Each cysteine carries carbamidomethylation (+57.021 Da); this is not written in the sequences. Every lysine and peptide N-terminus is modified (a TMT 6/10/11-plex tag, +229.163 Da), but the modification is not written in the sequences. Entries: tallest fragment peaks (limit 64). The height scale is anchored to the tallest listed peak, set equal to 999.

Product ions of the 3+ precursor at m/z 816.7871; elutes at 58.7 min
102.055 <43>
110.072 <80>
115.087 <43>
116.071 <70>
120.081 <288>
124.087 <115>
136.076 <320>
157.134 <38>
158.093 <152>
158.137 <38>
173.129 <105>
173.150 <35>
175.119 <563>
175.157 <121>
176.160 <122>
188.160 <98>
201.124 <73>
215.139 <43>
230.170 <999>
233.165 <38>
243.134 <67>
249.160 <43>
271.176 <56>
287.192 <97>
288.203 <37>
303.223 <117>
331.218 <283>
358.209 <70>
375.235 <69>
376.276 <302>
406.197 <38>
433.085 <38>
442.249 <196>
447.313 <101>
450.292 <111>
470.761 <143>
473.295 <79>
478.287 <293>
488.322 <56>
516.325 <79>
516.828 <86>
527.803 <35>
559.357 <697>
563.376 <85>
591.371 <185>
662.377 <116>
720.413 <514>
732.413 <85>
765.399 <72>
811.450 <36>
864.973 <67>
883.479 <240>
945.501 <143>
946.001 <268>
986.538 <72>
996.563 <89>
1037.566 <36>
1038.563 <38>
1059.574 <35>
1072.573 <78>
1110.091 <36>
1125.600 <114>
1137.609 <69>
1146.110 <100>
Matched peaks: 175.119 [y1] | 288.203 [y2] | 375.235 [y3] | 488.322 [y4] | 559.357 [y5] | 516.325 [y7++] | 662.377 [y9++] | 864.973 [y12++] | 1059.574 [y15++] | 331.218 [b1] | 478.287 [b2] | 591.371 [b3] | 720.413 [b4] | 883.479 [b5] | 996.563 [b6] | 1125.600 [b7] | 945.501 [b11++] | 1037.566 [b13++] | 158.093 [y1-NH3] | 271.176 [y2-NH3] | 358.209 [y3-NH3] | 1072.573 [b14-NH3++] | 303.223 [a1] | 450.292 [a2] | 563.376 [a3] | 173.129 [int LS-CO] | 201.124 [int LS] | 215.139 [int LE-CO] | 243.134 [int LE] | 406.197 [int LEY] | 473.295 [int KD] | 765.399 [int YEKD] | 102.055 [Imm-E] | 120.081 [Imm-F] | 136.076 [Imm-Y] | 230.170 [tag ion] | 516.828 [y7++ isotope] | 946.001 [b11++ isotope]
Peptide: TFLEYLEYEKDALSIR (almost certain)
Modified residues: only the fixed ones; Error: +1.7 ppm; Backbone bonds with an ion: 13 of 15; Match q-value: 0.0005; Species: Mus musculus; Residues the ladder does not order: Y8-E9, K10-D11

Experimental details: The sample was sourced from Mus musculus. The sample: strain: C57BL/6 background; material: tibialis anterior muscle; health: mixed: healthy and Duchenne muscular dystrophy models; multiplexed genotypes: wild type, mdx, mdx52 (3 mice each); fraction: IEF fraction 47. Digestion of the proteins employed trypsin. The instrument was Q Exactive, and the fragmentation method was HCD.